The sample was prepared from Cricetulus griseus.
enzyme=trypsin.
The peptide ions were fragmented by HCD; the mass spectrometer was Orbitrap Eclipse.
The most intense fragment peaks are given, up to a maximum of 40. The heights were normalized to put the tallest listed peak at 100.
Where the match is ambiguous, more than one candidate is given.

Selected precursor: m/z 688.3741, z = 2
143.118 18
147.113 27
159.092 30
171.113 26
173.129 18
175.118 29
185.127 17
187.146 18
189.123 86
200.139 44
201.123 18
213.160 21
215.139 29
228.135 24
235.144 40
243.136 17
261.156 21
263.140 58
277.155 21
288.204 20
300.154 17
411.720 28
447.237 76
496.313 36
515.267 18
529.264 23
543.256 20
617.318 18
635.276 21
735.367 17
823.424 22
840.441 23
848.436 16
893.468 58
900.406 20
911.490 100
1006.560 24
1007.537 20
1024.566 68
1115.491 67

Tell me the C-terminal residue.
Alanine, A.

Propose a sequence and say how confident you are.
VAEQTPLTALYVA
Confidence in the match: 99%
Other candidates: none in contention

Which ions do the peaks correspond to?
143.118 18 a2
147.113 27 unassigned
159.092 30 unassigned
171.113 26 b2
173.129 18 unassigned
175.118 29 unassigned
185.127 17 unassigned
187.146 18 unassigned
189.123 86 y2
200.139 44 unassigned
201.123 18 unassigned
213.160 21 unassigned
215.139 29 unassigned
228.135 24 unassigned
235.144 40 unassigned
243.136 17 unassigned
261.156 21 unassigned
263.140 58 unassigned
277.155 21 unassigned
288.204 20 unassigned
300.154 17 b3
411.720 28 unassigned
447.237 76 unassigned
496.313 36 internal PLTAL
515.267 18 unassigned
529.264 23 b5
543.256 20 unassigned
617.318 18 unassigned
635.276 21 unassigned
735.367 17 unassigned
823.424 22 b8-NH3
840.441 23 b8
848.436 16 unassigned
893.468 58 b9-H2O
900.406 20 unassigned
911.490 100 b9
1006.560 24 b10-H2O
1007.537 20 b10-NH3
1024.566 68 b10
1115.491 67 unassigned

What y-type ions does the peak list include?
y2.

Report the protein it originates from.
aldehyde dehydrogenase (NAD(+)) (H671_4g11405, A0A061IA65), residues 1159 to 1171; number of other genes with the same peptide: 2.

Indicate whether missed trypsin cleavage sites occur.
No, none.